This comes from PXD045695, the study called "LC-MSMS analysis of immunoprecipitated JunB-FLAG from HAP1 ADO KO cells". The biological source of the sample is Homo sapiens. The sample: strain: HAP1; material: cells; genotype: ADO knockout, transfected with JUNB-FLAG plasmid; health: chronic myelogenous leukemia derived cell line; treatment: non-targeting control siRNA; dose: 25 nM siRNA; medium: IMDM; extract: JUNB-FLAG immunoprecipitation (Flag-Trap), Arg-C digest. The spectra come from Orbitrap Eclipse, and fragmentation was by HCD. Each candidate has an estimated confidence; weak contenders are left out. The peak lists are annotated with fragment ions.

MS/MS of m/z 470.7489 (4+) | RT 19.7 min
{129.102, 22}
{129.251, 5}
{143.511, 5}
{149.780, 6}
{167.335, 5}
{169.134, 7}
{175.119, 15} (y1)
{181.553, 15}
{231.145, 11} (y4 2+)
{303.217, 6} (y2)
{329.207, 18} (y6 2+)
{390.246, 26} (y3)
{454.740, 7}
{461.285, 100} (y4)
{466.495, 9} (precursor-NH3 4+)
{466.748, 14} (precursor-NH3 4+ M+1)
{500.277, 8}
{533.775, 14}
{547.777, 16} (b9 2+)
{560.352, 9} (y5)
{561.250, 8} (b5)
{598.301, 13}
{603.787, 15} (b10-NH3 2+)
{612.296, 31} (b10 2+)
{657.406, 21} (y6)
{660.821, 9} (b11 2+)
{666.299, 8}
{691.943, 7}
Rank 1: KEESSYKEIEPVASKR, 99%
Calculated mass: 1878.9687 Da; Mass error: -1.2 ppm; Bond coverage: 8 of 15; Source protein: Replication factor C subunit 1 (RFC1, P35251); Residues: 325-340; Organism: Homo sapiens; Measured neutral mass: 1878.966 Da